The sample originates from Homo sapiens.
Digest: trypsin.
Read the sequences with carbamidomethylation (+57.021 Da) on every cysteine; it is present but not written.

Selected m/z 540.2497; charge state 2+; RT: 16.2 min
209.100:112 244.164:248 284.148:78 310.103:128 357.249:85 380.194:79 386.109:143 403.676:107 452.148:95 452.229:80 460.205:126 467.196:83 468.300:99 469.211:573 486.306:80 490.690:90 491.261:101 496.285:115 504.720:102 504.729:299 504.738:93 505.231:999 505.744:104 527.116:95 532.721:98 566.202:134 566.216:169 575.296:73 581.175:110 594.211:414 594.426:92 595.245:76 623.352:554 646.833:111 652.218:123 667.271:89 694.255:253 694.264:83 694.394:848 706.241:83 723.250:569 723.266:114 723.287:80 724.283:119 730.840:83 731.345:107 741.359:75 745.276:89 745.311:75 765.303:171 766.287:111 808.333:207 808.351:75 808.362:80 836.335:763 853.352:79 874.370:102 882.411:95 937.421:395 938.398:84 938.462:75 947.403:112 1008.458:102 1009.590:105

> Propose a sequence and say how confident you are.
AAY[Phospho]AHELPK
Confidence in the match: very high

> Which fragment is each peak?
{"244.16": "y2", "357.25": "y3", "380.19": "internal-HEL", "386.11": "b3", "460.21": "y7-H2O++", "467.20": "b8++", "469.21": "y7++", "491.26": "p-H3PO4++", "504.73": "y8++", "566.22": "a5", "581.18": "internal-Y[Phospho]AHE", "594.21": "b5", "623.35": "y5", "694.39": "y6", "723.25": "b6", "836.34": "b7", "937.42": "y7", "1008.46": "y8"}

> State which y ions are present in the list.
y2, y3, y5, y6, y7 and y8.

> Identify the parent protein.
Large ribosomal subunit protein uL18 (RPL5, P46777), residues 77 to 85.

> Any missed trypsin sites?
No.

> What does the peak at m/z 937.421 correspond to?
m/z 937.421 is due to y7, that is, the last 7 residues (YAHELPK), charge 1+.